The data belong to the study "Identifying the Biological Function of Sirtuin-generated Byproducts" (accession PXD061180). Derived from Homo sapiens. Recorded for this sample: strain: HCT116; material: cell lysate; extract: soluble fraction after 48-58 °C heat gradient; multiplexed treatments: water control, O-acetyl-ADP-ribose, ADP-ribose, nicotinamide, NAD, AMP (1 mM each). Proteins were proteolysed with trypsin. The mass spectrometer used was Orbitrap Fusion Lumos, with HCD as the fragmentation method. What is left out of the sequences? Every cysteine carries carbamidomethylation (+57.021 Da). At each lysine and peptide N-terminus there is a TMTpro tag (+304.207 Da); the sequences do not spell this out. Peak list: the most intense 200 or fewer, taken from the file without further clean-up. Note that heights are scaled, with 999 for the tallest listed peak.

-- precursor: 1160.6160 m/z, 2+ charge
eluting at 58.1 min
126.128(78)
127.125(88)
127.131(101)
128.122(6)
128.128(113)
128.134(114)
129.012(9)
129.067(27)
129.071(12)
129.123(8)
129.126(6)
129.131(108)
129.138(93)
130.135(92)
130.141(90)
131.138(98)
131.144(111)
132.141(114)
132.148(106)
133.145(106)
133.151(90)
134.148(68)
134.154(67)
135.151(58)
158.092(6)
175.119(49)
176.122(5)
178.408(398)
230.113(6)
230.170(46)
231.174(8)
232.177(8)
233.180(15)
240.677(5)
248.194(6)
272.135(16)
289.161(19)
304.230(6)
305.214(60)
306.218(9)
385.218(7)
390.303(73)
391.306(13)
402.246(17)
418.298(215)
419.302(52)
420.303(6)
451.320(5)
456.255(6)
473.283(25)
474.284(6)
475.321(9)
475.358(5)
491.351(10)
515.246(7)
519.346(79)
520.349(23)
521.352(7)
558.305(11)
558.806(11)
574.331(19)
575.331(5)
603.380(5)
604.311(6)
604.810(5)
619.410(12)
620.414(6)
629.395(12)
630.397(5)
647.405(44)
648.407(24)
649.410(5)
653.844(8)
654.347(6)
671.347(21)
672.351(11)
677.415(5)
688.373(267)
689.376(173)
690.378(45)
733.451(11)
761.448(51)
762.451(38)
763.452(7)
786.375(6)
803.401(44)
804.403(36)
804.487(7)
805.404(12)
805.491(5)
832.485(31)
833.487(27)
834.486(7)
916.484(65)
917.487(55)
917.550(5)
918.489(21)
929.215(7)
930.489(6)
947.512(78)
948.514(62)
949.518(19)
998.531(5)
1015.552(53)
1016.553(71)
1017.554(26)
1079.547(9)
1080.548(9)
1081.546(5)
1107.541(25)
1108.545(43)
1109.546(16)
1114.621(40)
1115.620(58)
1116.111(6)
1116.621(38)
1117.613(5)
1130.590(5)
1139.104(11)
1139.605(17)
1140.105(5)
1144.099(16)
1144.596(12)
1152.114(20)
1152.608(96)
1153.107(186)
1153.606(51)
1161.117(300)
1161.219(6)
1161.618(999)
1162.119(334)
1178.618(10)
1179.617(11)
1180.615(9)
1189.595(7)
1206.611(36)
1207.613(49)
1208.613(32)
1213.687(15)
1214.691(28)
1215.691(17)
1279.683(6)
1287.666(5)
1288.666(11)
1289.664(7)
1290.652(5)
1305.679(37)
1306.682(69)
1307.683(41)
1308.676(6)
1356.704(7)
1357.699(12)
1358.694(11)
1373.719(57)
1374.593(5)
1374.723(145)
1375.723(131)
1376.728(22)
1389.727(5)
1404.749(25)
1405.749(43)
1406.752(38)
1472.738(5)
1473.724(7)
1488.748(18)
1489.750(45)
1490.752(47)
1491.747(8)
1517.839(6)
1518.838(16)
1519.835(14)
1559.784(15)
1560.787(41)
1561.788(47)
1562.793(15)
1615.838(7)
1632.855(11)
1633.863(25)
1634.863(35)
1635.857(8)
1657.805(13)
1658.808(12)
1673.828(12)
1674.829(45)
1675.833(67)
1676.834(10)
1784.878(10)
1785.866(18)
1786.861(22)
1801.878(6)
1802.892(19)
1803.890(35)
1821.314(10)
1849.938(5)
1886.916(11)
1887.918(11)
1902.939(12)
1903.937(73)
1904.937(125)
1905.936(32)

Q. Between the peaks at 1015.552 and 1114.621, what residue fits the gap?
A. Difference 99.069, in line with valine (V) (residue mass 99.068).

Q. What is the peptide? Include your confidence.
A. LTQNADCVVVLDNTALNR
Confidence: 99%

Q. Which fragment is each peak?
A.
y1 175.119
y2 289.161
y3 402.246
y4 473.283
y5 574.331
y6 688.373
y7 803.401
y8 916.484
y9 1015.552
y10 1114.621
y11 1213.687
y12 1373.719
y13 1488.748
y14 1559.784
y15 1673.828
y16 1801.878
y17 1902.939
b1 418.298
b2 519.346
b3 647.405
b4 761.448
b5 832.485
b6 947.512
b7 1107.541
b8 1206.611
b9 1305.679
b10 1404.749
b11 1517.839
b12 1632.855
y1-NH3 158.092
y2-NH3 272.135
y3-NH3 385.218
y4-NH3 456.255
y6-NH3 671.347
y7-NH3 786.375
y9-NH3 998.531
y12-NH3 1356.704
b3-H2O 629.395
b6-NH3 930.489
b9-H2O 1287.666
b12-NH3 1615.838
a1 390.303
a2 491.351
a3 619.410
a4 733.451
a5 804.487
a7 1079.547
a8 1178.618
int(TQ) 230.113
tag ion 305.214
reporter ion 126.128
reporter ion 127.125
reporter ion 127.131
reporter ion 128.122
reporter ion 128.128
reporter ion 128.134
reporter ion 129.126
reporter ion 129.131
reporter ion 129.138
reporter ion 130.135
reporter ion 130.141
reporter ion 131.138
reporter ion 131.144
reporter ion 132.141
reporter ion 132.148
reporter ion 133.145
reporter ion 133.151
reporter ion 134.148
reporter ion 134.154
reporter ion 135.151
y1 13C 176.122
tag ion 13C 306.218
a1 13C 391.306
b1 13C 419.302
b1 13C2 420.303
y4 13C 474.284
b2 13C 520.349
b2 13C2 521.352
y5 13C 575.331
a3 13C 620.414
b3-H2O 13C 630.397
b3 13C 648.407
b3 13C2 649.410
y6-NH3 13C 672.351
y6 13C 689.376
y6 13C2 690.378
b4 13C 762.451
b4 13C2 763.452
y7 13C 804.403
y7 13C2 805.404
a5 13C 805.491
b5 13C 833.487
b5 13C2 834.486
y8 13C 917.487
y8 13C2 918.489
b6 13C 948.514
b6 13C2 949.518
a7 13C 1080.548
a7 13C2 1081.546
a8 13C 1179.617
a8 13C2 1180.615
b8 13C 1207.613
b8 13C2 1208.613

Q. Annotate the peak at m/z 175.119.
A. The peak at m/z 175.119 is y1: the last residue (R), charge 1+.

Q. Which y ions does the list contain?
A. y1, y2, y3, y4, y5, y6, y7, y8, y9, y10, y11, y12, y13, y14, y15, y16 and y17.

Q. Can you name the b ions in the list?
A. b1, b2, b3, b4, b5, b6, b7, b8, b9, b10, b11 and b12.